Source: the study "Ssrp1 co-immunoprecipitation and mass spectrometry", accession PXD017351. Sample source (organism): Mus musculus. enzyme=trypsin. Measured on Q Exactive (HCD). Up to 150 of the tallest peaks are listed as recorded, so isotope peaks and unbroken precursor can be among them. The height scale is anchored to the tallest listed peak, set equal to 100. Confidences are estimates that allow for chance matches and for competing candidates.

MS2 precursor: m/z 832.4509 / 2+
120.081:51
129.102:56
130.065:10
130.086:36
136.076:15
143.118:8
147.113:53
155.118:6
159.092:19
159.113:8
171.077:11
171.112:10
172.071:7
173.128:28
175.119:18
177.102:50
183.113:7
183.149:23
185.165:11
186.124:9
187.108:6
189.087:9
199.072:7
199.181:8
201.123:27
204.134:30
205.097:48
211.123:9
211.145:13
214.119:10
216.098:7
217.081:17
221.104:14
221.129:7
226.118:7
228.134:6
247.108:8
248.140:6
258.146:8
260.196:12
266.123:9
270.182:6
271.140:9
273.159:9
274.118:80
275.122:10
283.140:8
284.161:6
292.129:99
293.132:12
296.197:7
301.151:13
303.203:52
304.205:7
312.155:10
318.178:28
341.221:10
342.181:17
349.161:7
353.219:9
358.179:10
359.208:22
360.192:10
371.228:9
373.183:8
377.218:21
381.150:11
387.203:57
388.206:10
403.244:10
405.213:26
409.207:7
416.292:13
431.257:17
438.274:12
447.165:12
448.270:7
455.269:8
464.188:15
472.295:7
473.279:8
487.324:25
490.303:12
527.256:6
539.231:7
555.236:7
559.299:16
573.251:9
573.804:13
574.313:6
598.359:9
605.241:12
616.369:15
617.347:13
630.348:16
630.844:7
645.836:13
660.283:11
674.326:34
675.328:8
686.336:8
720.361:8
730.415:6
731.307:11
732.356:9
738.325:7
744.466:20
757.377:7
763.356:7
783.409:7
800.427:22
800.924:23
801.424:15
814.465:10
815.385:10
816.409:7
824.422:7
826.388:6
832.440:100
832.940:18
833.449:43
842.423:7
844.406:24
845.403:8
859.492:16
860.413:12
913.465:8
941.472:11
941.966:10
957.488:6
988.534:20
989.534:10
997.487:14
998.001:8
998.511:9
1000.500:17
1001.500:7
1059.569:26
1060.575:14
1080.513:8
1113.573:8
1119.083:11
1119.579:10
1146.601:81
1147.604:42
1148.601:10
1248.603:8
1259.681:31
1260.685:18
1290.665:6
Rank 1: GFSLLSAEDKEALK[Formyl]K
Certainty: 90%
Also possible: none in contention
Theoretical neutral mass: 1662.8829 Da; Error: +2.6 ppm; Explained intensity: 47%; Organism: Mus musculus
Peak identities: y1 = 147.113, y2 = 303.203, y3 = 416.292, y4 = 487.324, y5 = 616.369, y6 = 744.466, y7 = 859.492, y8 = 988.534, y9 = 1059.569, y10 = 1146.601, y10(2+) = 573.804, y11 = 1259.681, y11(2+) = 630.348, b2 = 205.097, b3 = 292.129, b4 = 405.213, b12 = 1248.603, y1-H2O = 129.102, y1-NH3 = 130.086, y5-H2O = 598.359, b3-H2O = 274.118, b4-H2O = 387.203, a2 = 177.102, a4 = 377.218, internal-SL-CO = 173.128, internal-SL-H2O = 183.113, internal-SL = 201.123, internal-KE = 258.146, internal-LK[Formyl] = 270.182, internal-ALK[Formyl] = 341.221, immonium F = 120.081, b3-H2O+i = 275.122, b3+i = 293.132, y2+i = 304.205, b4-H2O+i = 388.206, y11(2+)+i = 630.844, y8+i = 989.534, y9+i = 1060.575, y10+i = 1147.604, y10+2i = 1148.601, y11+i = 1260.685